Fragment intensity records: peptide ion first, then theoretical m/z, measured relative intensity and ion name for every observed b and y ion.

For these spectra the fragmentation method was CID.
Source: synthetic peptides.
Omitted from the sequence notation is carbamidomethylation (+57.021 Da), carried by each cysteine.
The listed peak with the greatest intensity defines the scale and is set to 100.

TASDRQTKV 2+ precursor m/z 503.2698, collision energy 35
1. 173.092=26% b2+
2. 246.181=12% y2+
3. 260.124=3% b3+
4. 330.159=1% b6++
5. 347.229=6% y3+
6. 373.711=6% y6++
7. 375.151=20% b4+
8. 417.227=60% y7++
9. 444.730=100% b8++
10. 452.746=14% y8++
11. 475.287=4% y4+
12. 531.252=6% b5+
13. 631.389=38% y5+
14. 659.311=14% b6+
15. 746.416=7% y6+
16. 760.358=67% b7+
17. 833.448=36% y7+
18. 888.453=10% b8+
19. 904.485=2% y8+

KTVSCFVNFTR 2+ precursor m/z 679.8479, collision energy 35
1. 230.150=6% b2+
2. 276.167=12% y2+
3. 288.644=2% b5++
4. 329.218=14% b3+
5. 362.178=5% b6++
6. 392.211=5% y6++
7. 416.250=7% b4+
8. 423.235=15% y3+
9. 468.734=4% b8++
10. 472.226=22% y7++
11. 537.278=41% y4+
12. 542.268=16% b9++
13. 565.277=16% y9++
14. 576.281=19% b5+
15. 592.792=30% b10++
16. 636.346=82% y5+
17. 723.349=10% b6+
18. 783.415=31% y6+
19. 822.418=24% b7+
20. 936.461=15% b8+
21. 943.445=36% y7+
22. 1030.477=100% y8+
23. 1129.546=70% y9+
24. 1184.577=32% b10+
25. 1230.594=84% y10+

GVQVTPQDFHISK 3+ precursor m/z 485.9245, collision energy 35
1. 147.113=1% y1+
2. 157.097=7% b2+
3. 174.118=1% y3++
4. 234.145=1% y2+
5. 242.648=1% y4++
6. 285.156=13% b3+
7. 316.182=1% y5++
8. 347.229=1% y3+
9. 373.695=1% y6++
10. 384.224=6% b4+
11. 437.725=1% y7++
12. 484.288=1% y4+
13. 486.251=1% y8++
14. 536.775=31% y9++
15. 582.325=1% b6+
16. 586.309=56% y10++
17. 611.814=1% b11++
18. 631.356=1% y5+
19. 650.338=100% y11++
20. 655.330=1% b12++
21. 699.872=1% y12++
22. 710.383=1% b7+
23. 746.383=2% y6+
24. 825.410=1% b8+
25. 874.442=1% y7+
26. 971.495=1% y8+
27. 972.479=1% b9+
28. 1072.542=1% y9+

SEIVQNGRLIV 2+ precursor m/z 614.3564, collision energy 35
1. 217.082=2% b2+
2. 231.170=2% y2+
3. 279.192=1% y5++
4. 330.166=3% b3+
5. 336.214=1% y6++
6. 344.254=1% y3+
7. 400.243=1% y7++
8. 429.234=5% b4+
9. 442.733=5% b8++
10. 449.777=2% y8++
11. 499.275=45% b9++
12. 506.319=9% y9++
13. 555.817=100% b10++
14. 557.293=7% b5+
15. 557.377=7% y5+
16. 671.336=7% b6+
17. 671.420=7% y6+
18. 728.357=1% b7+
19. 799.478=8% y7+
20. 884.458=6% b8+
21. 898.547=4% y8+
22. 997.543=26% b9+
23. 1011.631=2% y9+
24. 1110.627=2% b10+

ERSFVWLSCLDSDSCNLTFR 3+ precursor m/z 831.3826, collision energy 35
1. 268.663=1% y4++
2. 286.151=2% b2+
3. 310.164=1% b5++
4. 322.187=33% y2+
5. 373.183=2% b3+
6. 403.203=2% b6++
7. 405.700=4% y6++
8. 423.235=100% y3+
9. 449.216=6% y7++
10. 459.745=12% b7++
11. 503.261=8% b8++
12. 506.729=2% y8++
13. 520.251=9% b4+
14. 536.319=27% y4+
15. 550.245=9% y9++
16. 583.277=12% b9++
17. 607.759=12% y10++
18. 619.320=58% b5+
19. 639.819=30% b10++
20. 650.362=44% y5+
21. 664.301=15% y11++
22. 697.332=48% b11++
23. 740.848=34% b12++
24. 744.316=34% y12++
25. 787.832=55% y13++
26. 798.362=63% b13++
27. 805.399=46% b6+
28. 810.393=55% y6+
29. 841.878=8% b14++
30. 844.374=19% y14++
31. 897.425=63% y7+
32. 918.483=80% b7+
33. 921.893=30% b15++
34. 937.414=72% y15++
35. 978.914=30% b16++
36. 1005.515=29% b8+
37. 1012.452=52% y8+
38. 1060.482=4% y17++
39. 1099.484=56% y9+
40. 1165.546=19% b9+
41. 1182.049=1% y19++
42. 1214.511=70% y10+
43. 1278.630=15% b10+
44. 1327.595=16% y11+
45. 1393.657=11% b11+
46. 1480.689=3% b12+
47. 1487.625=6% y12+
48. 1574.657=8% y13+
49. 1595.716=4% b13+
50. 1682.748=1% b14+
51. 1687.741=1% y14+
52. 1842.779=1% b15+
53. 1956.822=1% b16+

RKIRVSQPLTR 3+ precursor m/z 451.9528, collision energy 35
1. 138.587=1% y2++
2. 143.105=1% b2++
3. 175.119=35% y1+
4. 195.129=1% y3++
5. 243.655=11% y4++
6. 276.167=9% y2+
7. 277.698=22% b4++
8. 285.203=4% b2+
9. 307.685=1% y5++
10. 327.232=6% b5++
11. 351.201=5% y6++
12. 370.748=13% b6++
13. 389.251=14% y3+
14. 398.287=5% b3+
15. 400.735=5% y7++
16. 434.777=85% b7++
17. 478.785=6% y8++
18. 483.304=7% b8++
19. 486.303=100% y4+
20. 535.327=28% y9++
21. 539.846=43% b9++
22. 554.389=8% b4+
23. 590.370=41% b10++
24. 599.375=82% y10++
25. 614.362=14% y5+
26. 653.457=1% b5+
27. 701.394=16% y6+
28. 740.489=1% b6+
29. 800.462=15% y7+
30. 868.548=1% b7+
31. 956.564=1% y8+
32. 965.600=1% b8+
33. 1069.648=1% y9+
34. 1078.684=1% b9+